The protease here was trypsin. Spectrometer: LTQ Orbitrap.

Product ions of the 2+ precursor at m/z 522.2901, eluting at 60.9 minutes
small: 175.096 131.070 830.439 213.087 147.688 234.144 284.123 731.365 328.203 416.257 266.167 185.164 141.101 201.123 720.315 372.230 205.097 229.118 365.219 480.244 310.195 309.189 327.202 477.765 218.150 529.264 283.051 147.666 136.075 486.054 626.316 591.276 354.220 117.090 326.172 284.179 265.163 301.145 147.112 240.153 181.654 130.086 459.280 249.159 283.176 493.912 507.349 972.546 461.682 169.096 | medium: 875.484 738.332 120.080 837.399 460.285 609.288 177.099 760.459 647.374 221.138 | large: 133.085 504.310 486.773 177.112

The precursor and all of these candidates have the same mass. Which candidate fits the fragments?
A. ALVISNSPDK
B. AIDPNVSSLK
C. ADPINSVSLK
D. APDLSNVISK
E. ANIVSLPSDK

APDLSNVISK, listed as D.

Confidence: 0.99
Annotated peaks:
130.086 → y1-NH3
141.101 → a2
147.112 → y1
169.096 → b2
234.144 → y2
284.123 → b3
477.765 → y9-H2O++
486.773 → y9++
647.374 → y6
760.459 → y7
875.484 → y8
972.546 → y9
Likely co-fragmented peptide: GFVEEDFAK/2 at m/z 521.25, with b2 205.097, y2 218.150, y3 365.219, y4 480.244, y5 609.288, y6 738.332, y7 837.399